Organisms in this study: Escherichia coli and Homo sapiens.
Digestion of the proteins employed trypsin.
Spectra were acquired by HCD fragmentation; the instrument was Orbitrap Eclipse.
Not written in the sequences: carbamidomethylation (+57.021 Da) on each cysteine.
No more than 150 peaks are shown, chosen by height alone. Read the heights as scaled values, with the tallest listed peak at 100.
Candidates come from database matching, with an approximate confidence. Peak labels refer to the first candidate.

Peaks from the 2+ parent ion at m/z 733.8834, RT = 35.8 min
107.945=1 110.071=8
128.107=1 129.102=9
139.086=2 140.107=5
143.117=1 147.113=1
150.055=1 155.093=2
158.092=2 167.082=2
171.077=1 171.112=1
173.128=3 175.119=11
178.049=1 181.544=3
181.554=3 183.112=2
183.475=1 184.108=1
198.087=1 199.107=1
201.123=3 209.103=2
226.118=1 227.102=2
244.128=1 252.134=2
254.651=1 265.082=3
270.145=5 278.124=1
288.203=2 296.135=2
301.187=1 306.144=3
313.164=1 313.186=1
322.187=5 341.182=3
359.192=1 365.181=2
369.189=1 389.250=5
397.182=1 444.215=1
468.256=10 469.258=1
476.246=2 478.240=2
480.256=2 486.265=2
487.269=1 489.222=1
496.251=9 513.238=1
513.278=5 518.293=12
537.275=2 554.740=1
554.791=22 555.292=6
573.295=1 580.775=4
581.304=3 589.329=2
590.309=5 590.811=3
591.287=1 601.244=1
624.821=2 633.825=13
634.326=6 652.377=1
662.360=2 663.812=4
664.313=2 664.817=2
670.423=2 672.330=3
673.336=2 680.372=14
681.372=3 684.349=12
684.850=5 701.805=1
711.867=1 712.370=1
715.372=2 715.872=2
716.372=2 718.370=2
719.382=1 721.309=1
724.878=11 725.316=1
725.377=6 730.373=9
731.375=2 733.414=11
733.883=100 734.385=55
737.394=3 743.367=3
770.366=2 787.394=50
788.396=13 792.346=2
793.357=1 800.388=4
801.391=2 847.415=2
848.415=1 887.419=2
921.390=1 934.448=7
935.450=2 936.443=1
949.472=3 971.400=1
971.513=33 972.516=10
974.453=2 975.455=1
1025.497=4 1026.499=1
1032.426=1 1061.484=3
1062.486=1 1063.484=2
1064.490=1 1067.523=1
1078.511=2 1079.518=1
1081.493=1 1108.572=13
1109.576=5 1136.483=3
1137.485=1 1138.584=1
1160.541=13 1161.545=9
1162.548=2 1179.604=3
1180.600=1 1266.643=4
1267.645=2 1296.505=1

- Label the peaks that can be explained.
  y(1) +R 175.119
y(2) +L 288.203
y(3) +T 389.250
y(4) +E 518.293
y(6) +PD 730.373
y(7) +G 787.394
y(8) +K[+56.0262] 971.513
y(8)++ 486.265
y(9) +H 1108.572
y(9)++ 554.791
y(10) +A 1179.604
y(10)++ 590.309
y(11) +S 1266.643
y(11)++ 633.825
y(12)++ +T 684.349
b(2) +VT 201.123
b(4) +SA 359.192
b(5) +H 496.251
b(6) +K[+56.0262] 680.372
b(7) +G 737.394
b(9) +PD 949.472
b(10) +E 1078.511
y(1)-NH3 158.092
y(7)-NH3 770.366
y(10)-H2O++ 581.304
y(11)-H2O++ 624.821
b(2)-H2O 183.112
b(3)-H2O 270.145
b(4)-H2O 341.182
b(5)-H2O 478.240
b(6)-H2O 662.360
b(10)-NH3 1061.484
a(2) 173.128
a(5) 468.256
a(6) 652.377
p-H2O++ 724.878
p++ 733.883
internal AH 209.103
internal SAH-H2O 278.124
internal SAH 296.135
internal HK[+56.0262] 322.187
internal TSAH 397.182
internal SAHK[+56.0262] 480.256
immonium H 110.071
a(5) iso1 469.258
y(9)++ iso1 555.292
y(10)++ iso1 590.811
y(11)++ iso1 634.326
b(6) iso1 681.372
y(12)++ iso1 684.850
p-H2O++ iso1 725.377
y(6) iso1 731.375
p++ iso1 734.385
y(7) iso1 788.396
y(8) iso1 972.516
b(10)-NH3 iso1 1062.486
b(10) iso1 1079.518
y(9) iso1 1109.576
y(10) iso1 1180.600
y(11) iso1 1267.645

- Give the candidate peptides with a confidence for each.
  VTSAHK[+56.0262]GPDETLR
P(correct): 90%